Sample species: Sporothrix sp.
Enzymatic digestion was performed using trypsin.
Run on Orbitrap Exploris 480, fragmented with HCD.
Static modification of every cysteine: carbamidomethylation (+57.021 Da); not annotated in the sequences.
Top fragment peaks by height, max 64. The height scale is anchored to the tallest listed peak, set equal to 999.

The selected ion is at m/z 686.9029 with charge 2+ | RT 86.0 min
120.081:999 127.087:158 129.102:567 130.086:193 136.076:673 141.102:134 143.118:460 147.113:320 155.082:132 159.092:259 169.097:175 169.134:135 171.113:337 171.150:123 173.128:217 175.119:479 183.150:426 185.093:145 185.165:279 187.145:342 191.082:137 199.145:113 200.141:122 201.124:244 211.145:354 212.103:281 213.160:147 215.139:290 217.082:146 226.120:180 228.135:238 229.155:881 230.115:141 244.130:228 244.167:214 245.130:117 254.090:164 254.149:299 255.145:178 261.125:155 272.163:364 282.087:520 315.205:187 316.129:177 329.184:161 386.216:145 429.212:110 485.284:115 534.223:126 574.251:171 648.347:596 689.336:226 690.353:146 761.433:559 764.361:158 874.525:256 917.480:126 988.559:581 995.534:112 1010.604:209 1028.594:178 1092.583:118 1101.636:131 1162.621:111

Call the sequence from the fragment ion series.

From precursor m/z 686.9029 and charge 2+, the neutral mass comes to 1371.791 Da.

For the y series, read from the C-terminus and start from water plus a proton (19.018):
y1 175.119: +156.101 = R
y3 386.216: +211.097 = a gap (could be N + P, in either order)
y4 485.284: +99.068 = V
y5 648.347: +163.063 = Y
y6 761.433: +113.086 = L/I
y7 874.525: +113.092 = L/I
y8 988.559: +114.034 = N
Between the last y ion and the whole peptide (MH+): 384.24 = a stretch of undetermined residues

b ions in order from the N-terminus, measured from a proton (1.007):
b2 171.113: +170.106 = a gap (could be A + V, or G + L/I, in either order)
b3 272.163: +101.050 = T
b? 1101.636: +829.473 = a stretch of undetermined residues
Gap from the last b ion to MH+ - H2O: 253.15 = a gap (could be P + R, in either order)

From b 272.163, y 988.559 and the neutral mass: 113.08 = L/I
From b 1101.636, y 386.216 and the neutral mass: 114.05 = N
From b 1101.636, y 175.119 and the neutral mass: 97.05 = P

What the steps support is (170.106 Da)TLNLLYVNPR; they leave the rest open. Read L as L or I.

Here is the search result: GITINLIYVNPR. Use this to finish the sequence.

170.106 Da is GI, whose residues add up to 170.106.
Total: 1371.787 Da calculated, 1371.791 Da from the precursor.

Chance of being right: 0.99
Peak assignments: 136.076: imm. Y; 143.118: a2; 171.113: b2; 175.119: y1; 244.167: a3; 254.149: b3-H2O; 255.145: y2-NH3; 272.163: b3; 329.184: int(TIN); 386.216: y3; 485.284: y4; 648.347: y5; 761.433: y6; 874.525: y7; 988.559: y8; 1101.636: b10